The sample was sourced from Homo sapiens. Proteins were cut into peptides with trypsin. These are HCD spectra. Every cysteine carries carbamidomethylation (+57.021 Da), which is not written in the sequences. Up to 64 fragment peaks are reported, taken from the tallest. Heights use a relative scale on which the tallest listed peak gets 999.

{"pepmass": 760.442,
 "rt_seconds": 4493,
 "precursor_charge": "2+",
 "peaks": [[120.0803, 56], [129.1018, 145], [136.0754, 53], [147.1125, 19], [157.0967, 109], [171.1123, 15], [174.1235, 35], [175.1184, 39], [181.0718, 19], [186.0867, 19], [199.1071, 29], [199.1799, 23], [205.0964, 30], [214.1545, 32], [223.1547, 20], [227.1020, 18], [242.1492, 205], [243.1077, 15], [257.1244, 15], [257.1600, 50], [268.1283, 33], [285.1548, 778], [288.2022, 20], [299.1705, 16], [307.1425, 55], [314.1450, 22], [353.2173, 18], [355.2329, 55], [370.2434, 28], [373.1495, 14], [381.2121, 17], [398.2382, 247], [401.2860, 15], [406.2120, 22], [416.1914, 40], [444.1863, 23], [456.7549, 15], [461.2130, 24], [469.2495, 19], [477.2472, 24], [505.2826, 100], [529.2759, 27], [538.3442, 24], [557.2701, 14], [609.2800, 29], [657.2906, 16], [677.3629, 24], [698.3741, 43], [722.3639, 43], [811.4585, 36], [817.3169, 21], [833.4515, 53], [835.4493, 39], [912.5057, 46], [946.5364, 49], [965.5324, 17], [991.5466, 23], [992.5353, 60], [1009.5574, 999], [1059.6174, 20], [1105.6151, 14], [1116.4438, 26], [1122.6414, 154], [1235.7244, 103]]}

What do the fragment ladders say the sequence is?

Neutral precursor mass: 1518.869 Da, from m/z 760.442 at charge 2+.

y ladder (C-terminus first), start = water + proton (19.018):
y1 175.1184: +156.1006 = R
y2 288.2022: +113.0838 = L/I
y3 401.2860: +113.0838 = L/I
y4 538.3442: +137.0582 = H
y5 698.3741: +160.0299 = C(+57.02)
y6 811.4585: +113.0844 = L/I
y7 912.5057: +101.0472 = T
y8 1009.5574: +97.0517 = P
y9 1122.6414: +113.0840 = L/I
y10 1235.7244: +113.0830 = L/I
Delta (MH+ - last y): 284.15 = possibly Q + R (order not shown)

Reading the b ions from the N-terminus, with a proton (1.007) as the start:
b ion 157.0967: +156.0894 = possibly R, or G + V (order not shown)
b ion 285.1548: +128.0581 = Q
b ion 398.2382: +113.0834 = L/I

From these steps alone: <gap 156.0894>QLLPTLCHLLR. Mass does not tell L from I, so L stands for either.

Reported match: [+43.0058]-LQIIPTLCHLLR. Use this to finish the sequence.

The gap of 156.0894 is [+43.0058]-L, calculated 156.090.
Peptide mass: 1518.870 Da (calculated).

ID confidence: very strong, 99%
Matched peaks:
175.1184: y1
288.2022: y2
401.2860: y3
538.3442: y4
698.3741: y5
811.4585: y6
912.5057: y7
456.7549: y7++
1009.5574: y8
505.2826: y8++
1122.6414: y9
1235.7244: y10
157.0967: b1
285.1548: b2
398.2382: b3
991.5466: y8-H2O
992.5353: y8-NH3
1105.6151: y9-NH3
268.1283: b2-NH3
381.2121: b3-NH3
129.1018: a1
257.1600: a2
370.2434: a3
171.1123: internal PT-CO
199.1071: internal PT
214.1545: internal QI-CO
242.1492: internal QI
355.2329: internal QII
609.2800: internal PTLCH
722.3639: internal PTLCHL